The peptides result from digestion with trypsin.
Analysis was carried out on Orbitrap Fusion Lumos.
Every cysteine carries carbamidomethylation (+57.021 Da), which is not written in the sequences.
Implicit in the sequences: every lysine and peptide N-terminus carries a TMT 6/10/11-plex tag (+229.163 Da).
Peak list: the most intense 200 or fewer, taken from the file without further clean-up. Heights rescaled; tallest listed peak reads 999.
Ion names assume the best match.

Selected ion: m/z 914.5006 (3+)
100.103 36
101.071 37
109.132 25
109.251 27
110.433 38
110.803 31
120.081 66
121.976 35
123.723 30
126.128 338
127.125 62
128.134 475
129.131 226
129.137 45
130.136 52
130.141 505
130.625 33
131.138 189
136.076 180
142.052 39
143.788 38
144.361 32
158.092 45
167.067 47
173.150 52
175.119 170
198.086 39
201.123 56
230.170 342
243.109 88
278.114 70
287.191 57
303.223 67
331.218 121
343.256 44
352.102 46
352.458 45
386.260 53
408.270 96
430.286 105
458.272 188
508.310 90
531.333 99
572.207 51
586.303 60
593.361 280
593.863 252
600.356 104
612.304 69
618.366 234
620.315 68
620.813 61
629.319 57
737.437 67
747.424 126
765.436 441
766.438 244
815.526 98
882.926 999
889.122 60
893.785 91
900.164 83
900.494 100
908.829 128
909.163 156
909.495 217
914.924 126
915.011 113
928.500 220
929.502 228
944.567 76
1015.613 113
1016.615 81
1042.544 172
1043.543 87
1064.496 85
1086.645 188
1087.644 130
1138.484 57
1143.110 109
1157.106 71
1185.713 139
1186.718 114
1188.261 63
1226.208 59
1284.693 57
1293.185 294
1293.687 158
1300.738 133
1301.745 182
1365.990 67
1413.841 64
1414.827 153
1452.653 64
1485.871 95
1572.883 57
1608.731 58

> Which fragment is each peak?
| m/z | ion |
|---|---|
| 175.119 | y1 |
| 458.272 | y4 |
| 815.526 | y5 |
| 408.270 | y5^2+ |
| 944.567 | y6 |
| 1015.613 | y7 |
| 508.310 | y7^2+ |
| 1086.645 | y8 |
| 1185.713 | y9 |
| 593.361 | y9^2+ |
| 1300.738 | y10 |
| 1413.841 | y11 |
| 331.218 | b1 |
| 430.286 | b2 |
| 531.333 | b3 |
| 618.366 | b4 |
| 765.436 | b5 |
| 928.500 | b6 |
| 1042.544 | b7 |
| 158.092 | y1-NH3 |
| 600.356 | b4-H2O |
| 747.424 | b5-H2O |
| 303.223 | a1 |
| 737.437 | a5 |
| 908.829 | parent-NH3^3+ |
| 201.123 | internal-VT |
| 243.109 | internal-NQ |
| 278.114 | internal-YN |
| 101.071 | Imm-Q |
| 120.081 | Imm-F |
| 136.076 | Imm-Y |
| 230.170 | cleaved tag |
| 126.128 | tag reporter |
| 127.125 | tag reporter |
| 128.134 | tag reporter |
| 129.131 | tag reporter |
| 129.137 | tag reporter |
| 130.136 | tag reporter |
| 130.141 | tag reporter |
| 131.138 | tag reporter |
| 593.863 | y9^2+ isotope |
| 766.438 | b5 isotope |
| 909.163 | parent-NH3^3+ isotope |
| 909.495 | parent-NH3^3+ 2nd isotope |
| 929.502 | b6 isotope |
| 1016.615 | y7 isotope |
| 1043.543 | b7 isotope |
| 1087.644 | y8 isotope |
| 1186.718 | y9 isotope |
| 1301.745 | y10 isotope |

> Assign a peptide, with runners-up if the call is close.
TVTSFYNQSAIDVAAEKPSVR
Chance of being right: 0.99